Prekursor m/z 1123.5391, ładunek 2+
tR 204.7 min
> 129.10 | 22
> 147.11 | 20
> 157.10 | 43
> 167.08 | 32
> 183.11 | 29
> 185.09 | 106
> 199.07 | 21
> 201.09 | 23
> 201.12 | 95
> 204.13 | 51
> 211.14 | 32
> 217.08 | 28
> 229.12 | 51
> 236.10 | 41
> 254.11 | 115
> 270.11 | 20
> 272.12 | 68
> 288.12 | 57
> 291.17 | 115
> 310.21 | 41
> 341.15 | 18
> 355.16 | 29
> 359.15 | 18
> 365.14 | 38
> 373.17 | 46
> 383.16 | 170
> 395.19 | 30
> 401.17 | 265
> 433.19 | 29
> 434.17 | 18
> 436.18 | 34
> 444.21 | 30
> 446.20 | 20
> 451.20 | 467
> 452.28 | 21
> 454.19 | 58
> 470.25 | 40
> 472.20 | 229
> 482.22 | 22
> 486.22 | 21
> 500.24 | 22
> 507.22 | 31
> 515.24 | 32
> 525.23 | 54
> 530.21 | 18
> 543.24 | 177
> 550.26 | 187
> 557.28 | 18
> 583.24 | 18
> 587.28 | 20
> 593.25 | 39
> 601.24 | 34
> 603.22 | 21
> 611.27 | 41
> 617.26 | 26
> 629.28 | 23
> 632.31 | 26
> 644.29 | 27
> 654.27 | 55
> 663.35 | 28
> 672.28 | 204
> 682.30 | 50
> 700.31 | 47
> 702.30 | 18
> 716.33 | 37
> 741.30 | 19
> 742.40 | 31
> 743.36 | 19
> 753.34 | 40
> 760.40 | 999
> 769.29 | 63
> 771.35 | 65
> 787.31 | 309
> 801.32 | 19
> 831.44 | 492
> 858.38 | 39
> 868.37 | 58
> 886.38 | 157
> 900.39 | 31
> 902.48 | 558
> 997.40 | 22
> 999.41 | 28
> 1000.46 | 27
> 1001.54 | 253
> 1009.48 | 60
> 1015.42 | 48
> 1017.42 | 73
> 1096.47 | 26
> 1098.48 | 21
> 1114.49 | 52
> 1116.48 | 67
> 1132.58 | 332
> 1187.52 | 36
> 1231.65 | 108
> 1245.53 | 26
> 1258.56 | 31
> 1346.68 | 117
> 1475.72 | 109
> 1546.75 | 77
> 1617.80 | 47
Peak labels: 760.40 -> y7, 902.48 -> y9, 831.44 -> y8, 451.20 -> y4, 1132.58 -> y11, 401.17 -> internal-PSSE, 1001.54 -> y10, 472.20 -> internal-PSSEA, 550.26 -> y5, 543.24 -> internal-PSSEAA, 1346.68 -> y13, 291.17 -> y3, 254.11 -> internal-PSS-H2O, 1475.72 -> y14, 1231.65 -> y12, 185.09 -> internal-PS, 201.12 -> a2, 1546.75 -> y15, 272.12 -> internal-PSS, 771.35 -> b8, 1009.48 -> y20++, 288.12 -> internal-SEA, 1114.49 -> b11, 204.13 -> y2, 229.12 -> b2, 682.30 -> b7-H2O, 1015.42 -> b10, 700.31 -> b7, 1617.80 -> y16, 157.10 -> internal-PS-CO, 611.27 -> b6-H2O, 310.21 -> internal-PLV, 470.25 -> internal-PLVC(+57.02), 753.34 -> b8-H2O, 211.14 -> internal-PL, 167.08 -> internal-PS-H2O, 900.39 -> b9, 395.19 -> b4-H2O, 433.19 -> y4-H2O, 663.35 -> y6, 217.08 -> internal-SE, 1245.53 -> b12, 1096.47 -> b11-H2O, 201.09 -> internal-EA, 629.28 -> b6, 997.40 -> b10-H2O, 500.24 -> b5, 482.22 -> b5-H2O, 129.10 -> y1-H2O, 199.07 -> internal-SE-H2O, 270.11 -> internal-SEA-H2O, 147.11 -> y1, 743.36 -> a8, 359.15 -> internal-SEAA, 434.17 -> y4-NH3
Peptide matches:
  EVPSSEAAEDVMVAAPLVC(+57.02)SGK - 0.99
PTMs: carbamidomethylation on C19; Formula: C94H156N24O35S2; Theoretical neutral mass: 2245.0606 Da; Mass error: +1.3 ppm; Protein: Calcium-binding tyrosine phosphorylation-regulated protein (CABYR, O75952); Location: 208-229; Taxon: Homo sapiens; Precursor neutral mass: 2245.064 Da; Order taken from the database: E1-V2, P3-S5

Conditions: Organism(s): Homo sapiens. Digestion of the proteins employed trypsin. Fragmentation by HCD.